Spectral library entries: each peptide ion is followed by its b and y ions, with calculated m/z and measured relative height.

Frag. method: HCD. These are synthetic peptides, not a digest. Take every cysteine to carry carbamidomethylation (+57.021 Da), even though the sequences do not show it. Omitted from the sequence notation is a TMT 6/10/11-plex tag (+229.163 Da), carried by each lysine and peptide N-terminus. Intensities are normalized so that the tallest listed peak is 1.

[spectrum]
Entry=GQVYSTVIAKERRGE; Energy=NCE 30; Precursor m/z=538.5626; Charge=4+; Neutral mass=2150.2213
mass | INTENSITY | assignment
148.060 | 0.06 | y1
259.146 | 0.71 | y4++
415.250 | 0.41 | b2
429.596 | 0.06 | y9+++
463.279 | 0.12 | y10+++
492.289 | 0.24 | y11+++
502.296 | 0.06 | y6++
514.319 | 1.00 | b3
537.815 | 0.12 | y7++
546.644 | 0.24 | y12+++
579.667 | 0.06 | y13+++
594.357 | 0.41 | y8++
643.891 | 0.29 | y9++
677.382 | 0.18 | b4
694.415 | 0.29 | y10++
737.931 | 0.76 | y11++
764.414 | 0.06 | b5
817.980 | 0.24 | b11++
819.462 | 0.18 | y12++

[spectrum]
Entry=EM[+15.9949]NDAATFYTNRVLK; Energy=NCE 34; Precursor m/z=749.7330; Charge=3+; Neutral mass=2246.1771
mass | INTENSITY | assignment
359.213 | 0.33 | b1
372.768 | 0.03 | y4++
376.276 | 0.55 | y1
429.790 | 0.11 | y5++
480.314 | 0.06 | y6++
489.360 | 0.41 | y2
506.248 | 0.02 | b2
561.845 | 0.08 | y7++
588.428 | 0.30 | y3
620.291 | 0.03 | b3
635.379 | 0.12 | y8++
685.903 | 0.09 | y9++
721.422 | 0.11 | y10++
735.318 | 0.11 | b4
756.940 | 1.00 | y11++
806.355 | 0.05 | b5
814.454 | 0.10 | y12++
830.385 | 0.04 | b12++
871.475 | 0.15 | y13++
877.392 | 0.06 | b6
936.462 | 0.04 | b14++
944.993 | 0.04 | y14++
959.620 | 0.05 | y6
1122.683 | 0.05 | y7
1125.508 | 0.05 | b8

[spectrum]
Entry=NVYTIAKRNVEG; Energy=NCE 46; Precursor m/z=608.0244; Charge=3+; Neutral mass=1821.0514
mass | INTENSITY | assignment
344.213 | 1.00 | b1
443.282 | 0.87 | b2
574.294 | 0.14 | y5
606.345 | 0.59 | b3
608.864 | 0.05 | y9++
624.889 | 0.09 | b7++
690.396 | 0.16 | y10++
707.393 | 0.62 | b4
820.477 | 0.21 | b5
891.514 | 0.17 | b6
931.552 | 0.06 | y6
1002.589 | 0.15 | y7
1115.673 | 0.11 | y8
1216.721 | 0.18 | y9
1379.784 | 0.13 | y10

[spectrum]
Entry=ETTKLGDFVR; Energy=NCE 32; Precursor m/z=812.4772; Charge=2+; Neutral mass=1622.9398
mass | INTENSITY | assignment
175.119 | 0.35 | y1
274.187 | 0.02 | y2
359.213 | 0.13 | b1
421.256 | 1.00 | y3
460.260 | 0.06 | b2
561.308 | 0.02 | b3
582.851 | 0.03 | y8++
593.304 | 0.08 | y5
602.353 | 0.29 | b7++
633.374 | 0.24 | y9++
675.887 | 0.09 | b8++
706.388 | 0.11 | y6
725.421 | 0.19 | b9++
918.566 | 0.12 | b4
1031.650 | 0.09 | b5
1063.646 | 0.08 | y7
1164.694 | 0.07 | y8
1203.698 | 0.99 | b7
1265.741 | 0.21 | y9
1350.767 | 0.15 | b8
1449.835 | 0.35 | b9

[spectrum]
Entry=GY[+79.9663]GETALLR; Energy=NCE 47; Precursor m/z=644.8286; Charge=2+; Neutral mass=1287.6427
mass | INTENSITY | assignment
175.119 | 1.00 | y1
287.192 | 0.14 | b1
288.203 | 0.16 | y2
401.287 | 0.10 | y3
472.324 | 0.11 | y4
530.221 | 0.13 | b2
573.372 | 0.12 | y5
587.243 | 0.16 | b3
716.285 | 0.25 | b4
759.436 | 0.05 | y7
817.333 | 0.15 | b5
888.370 | 0.12 | b6
1001.454 | 0.03 | b7
1002.466 | 0.02 | y8

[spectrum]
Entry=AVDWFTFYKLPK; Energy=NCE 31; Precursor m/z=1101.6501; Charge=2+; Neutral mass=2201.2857
mass | INTENSITY | assignment
301.207 | 0.14 | b1
376.276 | 0.11 | y1
400.276 | 0.18 | b2
473.328 | 1.00 | y2
515.303 | 0.76 | b3
586.413 | 0.21 | y3
627.405 | 0.05 | y6++
677.929 | 0.03 | y7++
701.382 | 0.18 | b4
751.463 | 0.03 | y8++
808.948 | 0.21 | b9++
844.502 | 0.40 | y9++
848.450 | 0.19 | b5
865.490 | 0.41 | b10++
902.016 | 0.06 | y10++
943.670 | 0.18 | y4
949.498 | 0.12 | b6
951.550 | 0.06 | y11++
1096.567 | 0.13 | b7
1106.734 | 0.18 | y5
1253.802 | 0.10 | y6
1259.630 | 0.14 | b8
1354.850 | 0.22 | y7
1501.918 | 0.11 | y8
1616.888 | 0.15 | b9
1687.998 | 0.21 | y9
1729.972 | 0.21 | b10
1803.025 | 0.06 | y10

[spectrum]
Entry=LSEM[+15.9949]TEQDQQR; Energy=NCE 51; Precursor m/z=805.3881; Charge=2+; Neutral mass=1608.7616
mass | INTENSITY | assignment
175.119 | 1.00 | y1
303.178 | 0.19 | y2
343.254 | 0.69 | b1
430.286 | 0.59 | b2
431.236 | 0.98 | y3
546.263 | 0.07 | y4
559.329 | 0.59 | b3
674.322 | 0.15 | y5
706.364 | 0.02 | b4
803.364 | 0.41 | y6
904.412 | 0.08 | y7

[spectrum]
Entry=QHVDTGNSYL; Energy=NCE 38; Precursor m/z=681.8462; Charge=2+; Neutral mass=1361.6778
mass | INTENSITY | assignment
132.102 | 0.05 | y1
295.165 | 0.26 | y2
358.229 | 0.43 | b1
382.197 | 0.01 | y3
405.719 | 0.35 | b5++
434.230 | 0.55 | b6++
491.251 | 0.90 | b7++
495.288 | 1.00 | b2
534.767 | 0.47 | b8++
594.356 | 0.56 | b3
616.299 | 0.01 | b9++
709.383 | 0.60 | b4
810.431 | 0.13 | b5
867.452 | 0.19 | b6
981.495 | 0.17 | b7
1068.527 | 0.06 | b8

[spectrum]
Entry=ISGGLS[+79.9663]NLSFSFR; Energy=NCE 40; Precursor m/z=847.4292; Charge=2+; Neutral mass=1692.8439
mass | INTENSITY | assignment
175.119 | 0.99 | y1
322.187 | 0.12 | y2
343.254 | 1.00 | b1
409.219 | 0.11 | y3
430.286 | 0.33 | b2
487.308 | 0.14 | b3
544.329 | 0.33 | b4
556.288 | 0.08 | y4
643.320 | 0.18 | y5
657.413 | 0.24 | b5
756.404 | 0.11 | y6
870.447 | 0.15 | y7

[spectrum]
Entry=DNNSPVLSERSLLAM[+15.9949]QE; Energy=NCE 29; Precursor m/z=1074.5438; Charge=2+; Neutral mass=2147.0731
mass | INTENSITY | assignment
276.119 | 0.20 | y2
345.197 | 1.00 | b1
423.154 | 0.15 | y3
459.240 | 0.25 | b2
494.192 | 0.07 | y4
573.283 | 0.50 | b3
660.315 | 0.84 | b4
671.352 | 0.23 | b10++
714.868 | 0.19 | b11++
771.410 | 0.22 | b12++
827.952 | 0.58 | b13++
856.436 | 0.33 | b6
863.470 | 0.78 | b14++
936.988 | 0.20 | b15++
963.493 | 0.16 | y8
969.520 | 0.96 | b7
1001.017 | 0.53 | b16++
1179.567 | 0.16 | y10
1185.595 | 0.20 | b9
1292.651 | 0.12 | y11
1488.773 | 0.20 | y13
1575.805 | 0.08 | y14

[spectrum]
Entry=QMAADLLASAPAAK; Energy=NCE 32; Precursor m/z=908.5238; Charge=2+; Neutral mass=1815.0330
mass | INTENSITY | assignment
358.229 | 0.31 | b1
376.276 | 0.32 | y1
447.313 | 0.18 | y2
489.269 | 0.22 | b2
518.350 | 0.03 | y3
560.306 | 0.25 | b3
615.403 | 1.00 | y4
631.344 | 0.19 | b4
686.440 | 0.25 | y5
746.370 | 0.73 | b5
773.472 | 0.34 | y6
844.509 | 0.40 | y7
859.455 | 0.42 | b6
957.593 | 0.21 | y8
972.539 | 0.42 | b7
1043.576 | 0.32 | b8
1070.677 | 0.25 | y9
1130.608 | 0.18 | b9
1185.704 | 0.11 | y10
1201.645 | 0.13 | b10
1256.741 | 0.10 | y11
1327.778 | 0.09 | y12
1369.735 | 0.03 | b12
1440.772 | 0.04 | b13
1458.819 | 0.09 | y13